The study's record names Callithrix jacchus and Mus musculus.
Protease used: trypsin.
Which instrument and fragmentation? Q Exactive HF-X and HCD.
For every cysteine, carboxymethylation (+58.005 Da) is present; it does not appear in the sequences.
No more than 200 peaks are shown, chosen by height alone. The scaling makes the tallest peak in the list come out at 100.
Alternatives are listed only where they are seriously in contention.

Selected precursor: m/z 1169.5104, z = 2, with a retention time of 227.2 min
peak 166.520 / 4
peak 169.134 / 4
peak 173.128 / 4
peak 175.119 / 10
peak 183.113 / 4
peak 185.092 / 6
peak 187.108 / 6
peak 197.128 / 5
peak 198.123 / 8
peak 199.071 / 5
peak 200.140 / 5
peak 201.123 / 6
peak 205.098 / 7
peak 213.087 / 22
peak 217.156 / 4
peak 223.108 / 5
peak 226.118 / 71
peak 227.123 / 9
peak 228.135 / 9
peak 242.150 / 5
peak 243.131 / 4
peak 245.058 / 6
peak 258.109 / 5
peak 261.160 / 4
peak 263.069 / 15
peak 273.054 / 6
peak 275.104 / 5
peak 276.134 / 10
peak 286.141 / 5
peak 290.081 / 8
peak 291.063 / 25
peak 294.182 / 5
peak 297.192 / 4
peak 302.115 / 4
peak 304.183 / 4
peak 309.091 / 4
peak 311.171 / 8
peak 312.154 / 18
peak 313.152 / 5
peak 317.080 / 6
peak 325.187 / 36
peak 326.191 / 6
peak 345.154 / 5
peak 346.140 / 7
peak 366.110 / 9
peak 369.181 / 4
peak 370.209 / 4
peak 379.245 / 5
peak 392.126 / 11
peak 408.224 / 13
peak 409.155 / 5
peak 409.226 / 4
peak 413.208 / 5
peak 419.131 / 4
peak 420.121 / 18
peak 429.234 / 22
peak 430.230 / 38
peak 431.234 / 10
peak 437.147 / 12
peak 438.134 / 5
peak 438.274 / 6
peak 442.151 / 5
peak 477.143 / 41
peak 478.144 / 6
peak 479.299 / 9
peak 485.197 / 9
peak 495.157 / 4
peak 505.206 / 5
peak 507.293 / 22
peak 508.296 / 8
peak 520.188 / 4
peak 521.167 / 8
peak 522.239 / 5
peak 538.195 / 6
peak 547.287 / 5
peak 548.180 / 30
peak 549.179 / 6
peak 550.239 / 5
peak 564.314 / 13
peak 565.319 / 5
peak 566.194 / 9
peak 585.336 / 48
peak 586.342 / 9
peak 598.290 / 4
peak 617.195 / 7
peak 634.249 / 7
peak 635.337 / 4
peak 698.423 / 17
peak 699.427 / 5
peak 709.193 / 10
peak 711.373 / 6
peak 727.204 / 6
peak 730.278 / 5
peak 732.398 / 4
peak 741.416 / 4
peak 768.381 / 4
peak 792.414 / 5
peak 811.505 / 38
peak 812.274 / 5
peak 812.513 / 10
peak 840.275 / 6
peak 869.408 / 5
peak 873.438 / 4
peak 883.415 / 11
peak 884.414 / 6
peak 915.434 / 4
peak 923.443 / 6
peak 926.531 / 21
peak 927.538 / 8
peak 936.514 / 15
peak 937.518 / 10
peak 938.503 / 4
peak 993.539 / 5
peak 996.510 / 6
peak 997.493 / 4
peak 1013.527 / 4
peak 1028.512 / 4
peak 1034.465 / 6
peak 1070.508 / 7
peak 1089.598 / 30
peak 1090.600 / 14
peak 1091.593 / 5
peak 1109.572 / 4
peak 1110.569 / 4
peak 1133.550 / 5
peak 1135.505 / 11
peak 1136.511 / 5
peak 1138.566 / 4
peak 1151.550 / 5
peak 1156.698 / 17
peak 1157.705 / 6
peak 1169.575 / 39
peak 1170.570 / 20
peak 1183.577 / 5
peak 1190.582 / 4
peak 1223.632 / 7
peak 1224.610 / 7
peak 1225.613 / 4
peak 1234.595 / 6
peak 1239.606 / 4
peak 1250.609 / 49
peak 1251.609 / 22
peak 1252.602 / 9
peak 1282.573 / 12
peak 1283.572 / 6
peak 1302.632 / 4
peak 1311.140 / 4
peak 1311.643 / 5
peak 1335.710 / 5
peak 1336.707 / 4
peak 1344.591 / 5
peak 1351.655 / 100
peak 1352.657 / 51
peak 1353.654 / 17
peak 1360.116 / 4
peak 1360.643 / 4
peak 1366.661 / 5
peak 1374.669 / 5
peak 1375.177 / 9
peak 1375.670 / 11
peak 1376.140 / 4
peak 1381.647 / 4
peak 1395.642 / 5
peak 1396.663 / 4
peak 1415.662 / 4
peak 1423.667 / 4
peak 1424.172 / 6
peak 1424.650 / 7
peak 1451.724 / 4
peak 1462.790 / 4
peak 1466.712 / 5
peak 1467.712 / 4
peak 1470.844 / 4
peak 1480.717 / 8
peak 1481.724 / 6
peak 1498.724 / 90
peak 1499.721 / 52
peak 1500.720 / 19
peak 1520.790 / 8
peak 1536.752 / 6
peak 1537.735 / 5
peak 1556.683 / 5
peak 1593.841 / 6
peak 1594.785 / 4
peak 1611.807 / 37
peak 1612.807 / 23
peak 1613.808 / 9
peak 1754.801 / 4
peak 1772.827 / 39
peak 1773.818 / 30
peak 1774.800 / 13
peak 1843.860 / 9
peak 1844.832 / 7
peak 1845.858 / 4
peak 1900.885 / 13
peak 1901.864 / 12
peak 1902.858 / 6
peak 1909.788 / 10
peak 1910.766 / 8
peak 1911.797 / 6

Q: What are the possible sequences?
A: ECFGACLFTCYDLLRPDVV, probability 0.99

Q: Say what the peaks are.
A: 185.092 is int(PD-CO); 205.098 is int(FG); 213.087 is int(PD); 217.156 is y2; 261.160 is int(LF); 263.069 is a2; 273.054 is b2-H2O; 275.104 is int(CL); 276.134 is int(FGA); 290.081 is int(GAC); 291.063 is b2; 309.091 is int(CF); 312.154 is int(PDV); 366.110 is int(CFG); 420.121 is b3-H2O; 429.234 is y4; 437.147 is int(CFGA); 438.134 is b3; 477.143 is b4-H2O; 478.144 is b4-H2O M+1; 495.157 is b4; 538.195 is a5; 548.180 is b5-H2O; 549.179 is b5-H2O M+1; 566.194 is b5; 585.336 is y5; 586.342 is y5 M+1; 698.423 is y6; 699.427 is y6 M+1; 709.193 is b6-H2O; 727.204 is b6; 811.505 is y7; 812.513 is y7 M+1; 926.531 is y8; 927.538 is y8 M+1; 1089.598 is y9; 1090.600 is y9 M+1; 1250.609 is y10; 1251.609 is y10 M+1; 1252.602 is y10 M+2; 1351.655 is y11; 1352.657 is y11 M+1; 1353.654 is y11 M+2; 1480.717 is y12-H2O; 1481.724 is y12-H2O M+1; 1498.724 is y12; 1499.721 is y12 M+1; 1500.720 is y12 M+2; 1594.785 is y13-NH3; 1611.807 is y13; 1612.807 is y13 M+1; 1613.808 is y13 M+2; 1754.801 is y14-H2O; 1772.827 is y14; 1773.818 is y14 M+1; 1843.860 is y15; 1900.885 is y16; 1909.788 is b15

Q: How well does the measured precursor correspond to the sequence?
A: The computed m/z is 1169.5074; the error is therefore +2.5 ppm.

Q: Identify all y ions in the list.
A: y2, y4, y5, y6, y7, y8, y9, y10, y11, y12, y13, y14, y15 and y16.

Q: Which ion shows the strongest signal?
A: m/z 1351.655 = y11; the last 11 residues (TCYDLLRPDVV), charge 1+.